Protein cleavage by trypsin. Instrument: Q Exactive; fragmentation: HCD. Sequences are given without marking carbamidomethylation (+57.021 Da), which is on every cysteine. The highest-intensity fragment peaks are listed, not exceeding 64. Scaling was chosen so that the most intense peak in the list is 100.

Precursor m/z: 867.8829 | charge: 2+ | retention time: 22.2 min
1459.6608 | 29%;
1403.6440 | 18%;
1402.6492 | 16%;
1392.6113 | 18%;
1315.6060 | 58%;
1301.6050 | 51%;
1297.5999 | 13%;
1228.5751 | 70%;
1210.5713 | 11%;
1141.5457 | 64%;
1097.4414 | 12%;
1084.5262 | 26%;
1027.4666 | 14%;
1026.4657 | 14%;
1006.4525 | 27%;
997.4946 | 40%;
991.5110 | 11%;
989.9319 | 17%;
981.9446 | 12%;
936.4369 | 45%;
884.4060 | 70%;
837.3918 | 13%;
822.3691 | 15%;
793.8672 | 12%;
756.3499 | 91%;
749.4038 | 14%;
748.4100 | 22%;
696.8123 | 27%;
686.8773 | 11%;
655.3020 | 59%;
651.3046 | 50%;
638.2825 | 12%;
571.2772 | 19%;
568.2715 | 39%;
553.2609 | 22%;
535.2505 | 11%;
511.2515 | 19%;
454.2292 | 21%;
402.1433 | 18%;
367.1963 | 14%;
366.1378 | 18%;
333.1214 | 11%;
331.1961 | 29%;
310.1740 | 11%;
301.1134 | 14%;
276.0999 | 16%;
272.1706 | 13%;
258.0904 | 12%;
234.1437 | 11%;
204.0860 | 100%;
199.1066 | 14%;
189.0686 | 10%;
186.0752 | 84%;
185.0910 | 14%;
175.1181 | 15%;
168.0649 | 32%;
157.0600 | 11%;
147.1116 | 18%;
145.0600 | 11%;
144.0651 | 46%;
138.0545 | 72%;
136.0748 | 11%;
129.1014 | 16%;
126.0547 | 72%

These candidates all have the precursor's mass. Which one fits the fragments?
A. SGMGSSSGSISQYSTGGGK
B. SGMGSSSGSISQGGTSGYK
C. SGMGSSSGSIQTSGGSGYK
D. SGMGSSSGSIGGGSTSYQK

SGMGSSSGSIQTSGGSGYK, candidate C. Match counts for b and y ions: 13 for A, 16 for B, 20 for C and 13 for D.

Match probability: 99%
Peak annotations: y8 756.3499; y13 1228.5751; y9 884.4060; y12 1141.5457; y7 655.3020; y14 1315.6060; y10 997.4946; y6 568.2715; y16 1459.6608; y11 1084.5262; y4 454.2292; y12++ 571.2772; y5 511.2515; y1 147.1116; b5-H2O 402.1433; y15 isotope 1403.6440; y15 1402.6492; b3 276.0999; y1-H2O 129.1014; y3 367.1963; y14-H2O 1297.5999; b3-H2O 258.0904; y7-NH3 638.2825; immonium Y 136.0748; y2 310.1740; y13-H2O 1210.5713; b4 333.1214; b2 145.0600; int GM 189.0686